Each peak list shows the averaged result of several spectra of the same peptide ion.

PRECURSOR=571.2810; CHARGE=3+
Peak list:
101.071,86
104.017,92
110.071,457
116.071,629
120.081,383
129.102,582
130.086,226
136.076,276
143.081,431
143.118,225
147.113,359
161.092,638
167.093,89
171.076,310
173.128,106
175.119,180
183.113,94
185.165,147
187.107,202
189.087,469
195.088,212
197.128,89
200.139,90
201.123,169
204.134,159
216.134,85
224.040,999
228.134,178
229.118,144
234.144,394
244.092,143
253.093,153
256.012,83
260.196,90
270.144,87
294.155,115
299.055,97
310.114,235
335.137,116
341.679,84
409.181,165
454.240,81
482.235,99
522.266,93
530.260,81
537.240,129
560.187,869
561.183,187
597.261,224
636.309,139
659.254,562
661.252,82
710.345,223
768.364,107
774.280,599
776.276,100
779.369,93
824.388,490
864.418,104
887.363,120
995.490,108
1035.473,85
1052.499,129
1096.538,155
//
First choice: TSAGEGITGAVTHYYGK
Estimated confidence: 90%
Modifications: none | Calculated monoisotopic mass: 1710.8213 Da | Matched intensity: 30% | Bonds covered: 7 of 16 | Protein's organism: Escherichia coli
Annotated peaks: {"110.071": "immonium H", "129.102": "y1-H2O", "130.086": "y1-NH3", "136.076": "immonium Y", "147.113": "y1", "161.092": "a2", "171.076": "b2-H2O", "187.107": "y2-NH3", "189.087": "b2", "204.134": "y2", "228.134": "internal-GAV", "244.092": "internal-GEG", "530.260": "y4", "768.364": "y6", "995.490": "y9", "1096.538": "y10"}

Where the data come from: The sample under study is from Escherichia coli. Fragmentation type: HCD.